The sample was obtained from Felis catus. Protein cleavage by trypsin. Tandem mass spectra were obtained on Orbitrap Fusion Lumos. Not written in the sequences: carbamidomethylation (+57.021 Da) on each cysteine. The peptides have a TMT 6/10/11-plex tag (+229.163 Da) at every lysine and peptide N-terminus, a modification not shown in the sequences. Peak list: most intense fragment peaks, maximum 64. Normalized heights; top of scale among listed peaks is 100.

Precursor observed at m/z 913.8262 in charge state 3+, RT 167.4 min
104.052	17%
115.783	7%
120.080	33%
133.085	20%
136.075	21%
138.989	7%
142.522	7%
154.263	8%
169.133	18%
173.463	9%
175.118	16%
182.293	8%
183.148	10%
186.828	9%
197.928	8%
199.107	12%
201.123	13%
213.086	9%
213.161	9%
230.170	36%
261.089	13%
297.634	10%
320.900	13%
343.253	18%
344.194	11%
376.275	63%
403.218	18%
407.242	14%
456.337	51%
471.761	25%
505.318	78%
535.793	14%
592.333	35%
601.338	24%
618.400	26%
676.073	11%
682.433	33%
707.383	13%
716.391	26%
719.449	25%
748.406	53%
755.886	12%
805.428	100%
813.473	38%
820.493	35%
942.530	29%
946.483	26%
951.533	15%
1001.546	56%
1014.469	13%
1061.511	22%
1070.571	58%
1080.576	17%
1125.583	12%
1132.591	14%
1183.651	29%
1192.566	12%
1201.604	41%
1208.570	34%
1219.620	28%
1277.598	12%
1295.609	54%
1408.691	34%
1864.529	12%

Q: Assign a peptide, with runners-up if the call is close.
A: LIPEMEQIFTEVEMTTLEK (very strong)

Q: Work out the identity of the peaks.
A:
ion	m/z
imm(M)	104.052
imm(F)	120.080
whole tag	230.170
b1	343.253
y1	376.275
b2	456.337
y2	505.318
y3	618.400
b4	682.433
y4	719.449
b5	813.473
y5	820.493
y6	951.533
b7	1070.571
y7	1080.576
b8	1183.651